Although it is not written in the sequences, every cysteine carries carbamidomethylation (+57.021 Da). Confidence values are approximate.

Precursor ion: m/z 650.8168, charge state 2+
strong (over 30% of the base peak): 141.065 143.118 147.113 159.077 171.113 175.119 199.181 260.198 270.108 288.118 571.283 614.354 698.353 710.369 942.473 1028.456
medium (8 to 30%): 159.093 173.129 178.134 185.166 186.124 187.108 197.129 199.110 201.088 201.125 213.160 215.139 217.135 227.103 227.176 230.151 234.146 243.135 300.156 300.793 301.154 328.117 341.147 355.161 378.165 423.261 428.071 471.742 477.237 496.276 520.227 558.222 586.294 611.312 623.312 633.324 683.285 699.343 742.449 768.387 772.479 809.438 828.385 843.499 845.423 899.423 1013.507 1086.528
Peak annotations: 147.11 y1, 260.20 y2, 423.26 y3, 611.31 y5, 698.35 y6, 845.42 y7, 942.47 y8, 471.74 y8++, 1013.51 y9, 159.08 b2, 288.12 b3, 828.39 y7-NH3, 141.07 b2-H2O, 270.11 b3-H2O, 341.15 b4-H2O, 683.29 internal PFSGMY
Suggested sequence: GTEAPFSGMYLK
Estimated confidence: 0.99
Modifications: none
Error: +1.6 ppm
Matched intensity: 36%
Backbone bonds with an ion: 9 of 11
From protein: Methionine-R-sulfoxide reductase B2, mitochondrial (Msrb2, Q4FZX5)
Observed mass: 1299.619 Da

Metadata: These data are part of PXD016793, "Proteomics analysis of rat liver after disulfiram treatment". The sample material stems from Rattus norvegicus. Proteolysis: trypsin. Spectra were recorded on Q Exactive using HCD fragmentation.